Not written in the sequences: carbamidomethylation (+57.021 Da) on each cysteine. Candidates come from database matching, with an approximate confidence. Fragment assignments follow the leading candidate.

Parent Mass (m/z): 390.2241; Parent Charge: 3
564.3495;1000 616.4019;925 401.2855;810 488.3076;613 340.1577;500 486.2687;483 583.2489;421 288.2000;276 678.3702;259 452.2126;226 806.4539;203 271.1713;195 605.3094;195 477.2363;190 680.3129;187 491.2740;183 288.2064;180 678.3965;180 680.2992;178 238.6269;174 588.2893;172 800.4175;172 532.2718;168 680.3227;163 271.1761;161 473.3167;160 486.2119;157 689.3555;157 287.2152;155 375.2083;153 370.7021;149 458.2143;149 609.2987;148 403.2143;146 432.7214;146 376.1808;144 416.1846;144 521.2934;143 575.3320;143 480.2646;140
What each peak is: 271.1761 is y2-NH3, 288.2000 is y2, 376.1808 is b7-NH3 2+, 401.2855 is y3, 403.2143 is b4-NH3, 432.7214 is b8-NH3 2+, 491.2740 is b5, 564.3495 is y4, 588.2893 is b6-NH3, 605.3094 is b6, 678.3965 is y5, 806.4539 is y7
Assignment: KHPGANYIIR
How sure: 0.99
Modifications: none | Precursor error: -0.7 ppm | Share of listed intensity explained: 35% | Bonds covered: 5 of 9 | Protein match: DNA-directed RNA polymerase subunit Rpo1N (rpo1N, A0ABY6HPN1) | Neutral mass: 1167.650 Da | Order not shown by the fragments: K1-P3, G4-A5, I9-R10

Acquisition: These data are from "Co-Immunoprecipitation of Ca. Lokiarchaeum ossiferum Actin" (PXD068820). The sample was sourced from Candidatus Lokiarchaeum ossiferum. Sample details: material: formaldehyde-crosslinked cell lysate; treatment: anti-Lokiactin antibody pull-down; extract: immunoprecipitation, on-bead digest. The proteins underwent trypsin digestion. Mass spectrometer: timsTOF HT.